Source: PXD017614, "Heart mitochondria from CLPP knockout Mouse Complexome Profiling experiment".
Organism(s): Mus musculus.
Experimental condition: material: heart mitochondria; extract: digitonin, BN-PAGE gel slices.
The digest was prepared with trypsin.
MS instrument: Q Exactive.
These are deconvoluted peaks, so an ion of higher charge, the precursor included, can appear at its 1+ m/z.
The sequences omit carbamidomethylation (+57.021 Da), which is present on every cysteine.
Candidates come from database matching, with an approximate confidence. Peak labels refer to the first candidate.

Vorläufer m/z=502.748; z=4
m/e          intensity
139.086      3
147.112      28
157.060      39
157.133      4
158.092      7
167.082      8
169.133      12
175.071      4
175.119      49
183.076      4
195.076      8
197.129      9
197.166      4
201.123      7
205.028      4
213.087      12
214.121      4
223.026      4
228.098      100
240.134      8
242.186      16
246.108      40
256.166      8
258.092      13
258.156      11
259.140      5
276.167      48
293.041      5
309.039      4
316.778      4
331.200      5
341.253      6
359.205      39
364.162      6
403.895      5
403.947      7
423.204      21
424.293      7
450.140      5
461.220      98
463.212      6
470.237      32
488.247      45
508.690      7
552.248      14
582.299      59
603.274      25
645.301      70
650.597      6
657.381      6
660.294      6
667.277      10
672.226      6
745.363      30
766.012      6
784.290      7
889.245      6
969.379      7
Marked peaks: 158.092 [y1-NH3], 175.119 [y1], 242.186 [b2], 258.156 [y2-H2O], 259.140 [y2-NH3], 276.167 [y2], 341.253 [b3], 359.205 [y3-CH4SO], 423.204 [y3], 488.247 [y4-CH4SO], 552.248 [y4], 603.274 [y5-CH4SO], 660.294 [y6-CH4SO], 667.277 [y5]
Rank 1: IKVEKPVVEM(+15.99)DGDEM(+15.99)TR - very likely
Mods: oxidation on M10 and oxidation on M15; Elemental formula: C83H142N22O31S2; Bond coverage: 7 of 16; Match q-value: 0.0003; Source protein: Isocitrate dehydrogenase [NADP], mitochondrial (Idh2, P54071); Protein's organism: Mus musculus; Neutral mass: 2006.963 Da; Stretches of unproven order: I1-K2, E4-G12